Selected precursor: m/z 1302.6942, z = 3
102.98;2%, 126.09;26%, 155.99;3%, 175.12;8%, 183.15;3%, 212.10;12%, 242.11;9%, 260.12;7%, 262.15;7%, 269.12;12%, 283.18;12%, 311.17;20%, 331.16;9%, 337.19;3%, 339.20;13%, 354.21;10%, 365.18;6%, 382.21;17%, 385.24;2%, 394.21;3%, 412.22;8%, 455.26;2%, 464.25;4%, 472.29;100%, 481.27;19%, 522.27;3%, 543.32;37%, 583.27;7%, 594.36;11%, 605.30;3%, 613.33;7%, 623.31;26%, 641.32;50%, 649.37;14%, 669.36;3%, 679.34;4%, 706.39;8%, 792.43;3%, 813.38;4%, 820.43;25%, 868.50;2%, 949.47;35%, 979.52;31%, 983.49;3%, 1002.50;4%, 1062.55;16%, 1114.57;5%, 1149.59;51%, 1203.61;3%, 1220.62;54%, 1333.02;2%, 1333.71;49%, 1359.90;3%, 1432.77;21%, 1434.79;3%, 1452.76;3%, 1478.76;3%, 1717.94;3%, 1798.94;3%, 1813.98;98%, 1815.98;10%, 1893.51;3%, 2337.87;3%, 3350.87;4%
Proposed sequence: TSAAPGGVPLQPQDLEFTK(+42.01)LPNGLVIASLENYAPLSR, probability 90%
Elemental formula: C176H281N45O55; Precursor error: +0.8 ppm; Backbone bonds with an ion: 17 of 36; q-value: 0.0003; Protein's organism: Mus musculus; Measured neutral mass: 3905.061 Da; Order not shown by the fragments: T1-A3, P5-V8, P9-Q11, P12-L20, P21-L24, P34-L35
Fragment ions:
472.29: y4
1813.98: y17
1220.62: y11
1149.59: y10
641.32: b8
1333.71: y12
543.32: y5
949.47: y8
979.52: b11
126.09: imm. K(ac)-NH3
623.31: b8-H2O
820.43: y7
1432.77: y13
311.17: int(PGGV)
481.27: int(PNGLV)
382.21: int(LPNG)
1062.55: y9
339.20: int(PLQ)
269.12: int(PNG)
212.10: int(PN)
594.36: int(PNGLVI)
242.11: b3-H2O
331.16: b4
706.39: y6
175.12: y1
262.15: y2
260.12: b3
583.27: int(PQDLE)
613.33: a8
679.34: int(PLQPQD)
385.24: int(TK(+42.01)L)
455.26: y4-NH3

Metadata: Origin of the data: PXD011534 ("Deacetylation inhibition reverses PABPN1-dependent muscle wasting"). The sample originates from Mus musculus. The study asks how reduced PABPN1 levels cause muscle wasting by comparing proteome and acetylome of mouse muscles expressing shRNA against PABPN1 with control muscles. Acetylated peptides were enriched with anti-acetyl-lysine beads and analysed alongside total proteomes. Sample conditions: genotype: PABPN1 knockdown (shRNA); extract: acetyl-lysine peptide enrichment. enzyme=trypsin. The measurements were made on Q Exactive.